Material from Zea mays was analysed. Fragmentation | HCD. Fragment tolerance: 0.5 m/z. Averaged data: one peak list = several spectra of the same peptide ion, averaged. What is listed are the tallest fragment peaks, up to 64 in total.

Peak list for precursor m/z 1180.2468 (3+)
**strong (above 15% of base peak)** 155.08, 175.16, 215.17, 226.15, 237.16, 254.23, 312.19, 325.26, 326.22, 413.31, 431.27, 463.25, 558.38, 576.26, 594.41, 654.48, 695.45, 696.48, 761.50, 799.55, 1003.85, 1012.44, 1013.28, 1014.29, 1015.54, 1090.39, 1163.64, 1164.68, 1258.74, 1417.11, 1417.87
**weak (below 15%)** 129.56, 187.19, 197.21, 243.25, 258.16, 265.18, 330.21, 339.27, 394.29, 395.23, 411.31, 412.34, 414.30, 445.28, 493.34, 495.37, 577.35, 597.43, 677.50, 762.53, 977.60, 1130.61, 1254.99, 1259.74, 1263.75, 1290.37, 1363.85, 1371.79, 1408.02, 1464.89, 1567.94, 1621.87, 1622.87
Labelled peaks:
  175.16 y1
  312.19 y2
  411.31 y3
  597.43 y5
  799.55 y7
  1015.54 y9
  1130.61 y10
  1258.74 y11
  1371.79 y12
  1621.87 y14
  1090.39 y19^2+
  1254.99 y22^2+
  1290.37 y23^2+
  1417.11 y26^2+
  330.21 b3
  431.27 b4
  594.41 b5
  394.29 y3-NH3
  493.34 y4-NH3
  413.31 b4-H2O
  576.26 b5-H2O
  414.30 b4-H2O 13C
  577.35 b5-H2O 13C
  1259.74 y11 13C
  1622.87 y14 13C
Hits:
1. DTITYIPGVASIEPSELMSYLQDTDTTSVVHR, high
Modifications: none | Formula: C154H244N38O55S | Explained intensity: 39% | Bonds covered: 17 of 31